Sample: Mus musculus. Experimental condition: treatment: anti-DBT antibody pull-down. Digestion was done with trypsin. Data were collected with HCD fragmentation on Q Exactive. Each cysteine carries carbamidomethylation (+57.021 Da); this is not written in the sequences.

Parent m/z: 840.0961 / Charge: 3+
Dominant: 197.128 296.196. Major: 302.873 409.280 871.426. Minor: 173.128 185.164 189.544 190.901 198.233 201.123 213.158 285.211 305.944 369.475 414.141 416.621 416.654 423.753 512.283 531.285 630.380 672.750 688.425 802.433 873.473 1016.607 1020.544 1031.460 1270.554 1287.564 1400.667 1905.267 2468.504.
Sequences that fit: {"[+26.0157]-GLVLIAFSQYLQQCPFDEHVK": "40%"}
Marked peaks:
b2 197.128
b3 296.196
b4 409.280
y7 871.426
y8 1031.460
y11 1400.667
y4 512.283
int(LV-28) 185.164
y10-17 1270.554
int(LV) 213.158
y10 1287.564